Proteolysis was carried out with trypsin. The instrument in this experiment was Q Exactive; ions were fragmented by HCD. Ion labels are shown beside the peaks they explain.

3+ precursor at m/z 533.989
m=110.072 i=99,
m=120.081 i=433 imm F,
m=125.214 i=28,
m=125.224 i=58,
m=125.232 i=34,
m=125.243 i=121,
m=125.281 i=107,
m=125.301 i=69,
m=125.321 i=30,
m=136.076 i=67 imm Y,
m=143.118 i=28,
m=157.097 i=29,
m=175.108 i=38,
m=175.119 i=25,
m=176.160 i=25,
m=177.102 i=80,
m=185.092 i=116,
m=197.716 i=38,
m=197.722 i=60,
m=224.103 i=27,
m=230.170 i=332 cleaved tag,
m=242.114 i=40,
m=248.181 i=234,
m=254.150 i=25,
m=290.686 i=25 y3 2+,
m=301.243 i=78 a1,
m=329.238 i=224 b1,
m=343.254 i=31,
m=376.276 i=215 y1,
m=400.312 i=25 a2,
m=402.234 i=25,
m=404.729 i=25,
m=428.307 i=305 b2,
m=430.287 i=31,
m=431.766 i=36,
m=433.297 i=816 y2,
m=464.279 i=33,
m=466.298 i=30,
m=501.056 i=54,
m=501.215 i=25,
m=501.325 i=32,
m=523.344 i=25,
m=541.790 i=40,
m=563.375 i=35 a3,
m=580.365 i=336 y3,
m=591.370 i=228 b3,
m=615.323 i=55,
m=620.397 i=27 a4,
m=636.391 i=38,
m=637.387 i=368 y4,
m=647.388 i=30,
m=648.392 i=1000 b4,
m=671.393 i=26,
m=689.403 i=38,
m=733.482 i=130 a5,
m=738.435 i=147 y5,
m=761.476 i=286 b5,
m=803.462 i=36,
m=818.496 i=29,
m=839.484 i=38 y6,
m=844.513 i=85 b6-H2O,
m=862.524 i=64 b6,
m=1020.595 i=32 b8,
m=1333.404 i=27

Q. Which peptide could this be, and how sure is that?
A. (tmt)-VVYGITTGFGK(tmt) (99%)

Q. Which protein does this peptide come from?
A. Histidine ammonia-lyase (HAL, A0A8C5BNL9), residues 162 to 172.